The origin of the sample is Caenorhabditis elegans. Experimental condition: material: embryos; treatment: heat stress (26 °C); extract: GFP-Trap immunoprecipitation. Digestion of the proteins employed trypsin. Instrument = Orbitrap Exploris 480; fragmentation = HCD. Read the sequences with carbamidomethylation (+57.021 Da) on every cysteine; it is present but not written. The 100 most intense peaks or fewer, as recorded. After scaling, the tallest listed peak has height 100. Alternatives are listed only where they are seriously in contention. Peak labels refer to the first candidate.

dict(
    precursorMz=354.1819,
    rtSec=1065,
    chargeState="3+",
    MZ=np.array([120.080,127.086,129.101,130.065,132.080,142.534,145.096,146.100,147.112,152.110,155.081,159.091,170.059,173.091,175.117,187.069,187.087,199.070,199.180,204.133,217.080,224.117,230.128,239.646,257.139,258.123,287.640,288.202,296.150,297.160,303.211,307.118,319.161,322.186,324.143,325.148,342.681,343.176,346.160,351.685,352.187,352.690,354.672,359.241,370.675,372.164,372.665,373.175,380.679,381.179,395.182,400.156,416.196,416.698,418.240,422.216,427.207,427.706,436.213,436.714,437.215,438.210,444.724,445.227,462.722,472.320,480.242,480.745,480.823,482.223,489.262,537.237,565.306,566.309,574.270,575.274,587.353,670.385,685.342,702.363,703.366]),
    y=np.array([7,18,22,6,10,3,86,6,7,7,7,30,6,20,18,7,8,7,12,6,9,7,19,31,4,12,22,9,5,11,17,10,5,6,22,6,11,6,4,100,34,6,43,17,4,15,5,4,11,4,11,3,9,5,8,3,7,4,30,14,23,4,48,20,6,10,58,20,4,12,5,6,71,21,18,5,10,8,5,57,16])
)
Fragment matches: [(147.112, "y1"), (303.211, "y2"), (152.110, "y2++"), (418.240, "y3"), (565.306, "y4"), (702.363, "y5"), (351.685, "y5++"), (444.724, "y6++"), (480.242, "y7++"), (173.091, "b2"), (129.101, "y1-H2O"), (685.342, "y5-NH3"), (342.681, "y5-H2O++"), (343.176, "y5-NH3++"), (436.213, "y6-NH3++"), (155.081, "b2-H2O"), (145.096, "a2"), (230.128, "internal AW-CO"), (258.123, "internal AW"), (296.150, "internal WH-CO"), (324.143, "internal WH"), (395.182, "internal AWH"), (400.156, "internal HFD"), (120.080, "imm(F)"), (159.091, "imm(W)"), (146.100, "a2 iso1"), (325.148, "internal WH iso1"), (352.187, "y5++ iso1"), (352.690, "y5++ iso2"), (436.714, "y6-NH3++ iso1"), (445.227, "y6++ iso1"), (480.745, "y7++ iso1"), (566.309, "y4 iso1"), (703.366, "y5 iso1")]
Top candidate: TAWHFDRK
How sure: near certain
Could also be: none
PTMs: none; Chemical formula: C49H69N15O12; Error: -1.1 ppm; Matched intensity: 64%; Cleavages seen: 7 of 7; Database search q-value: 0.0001; Source protein: Eukaryotic translation initiation factor 2 subunit 1 (eif-2alpha, Q9BKU3); Protein's organism: Caenorhabditis elegans; Precursor neutral mass: 1059.524 Da; Order not fixed by the main ion series: none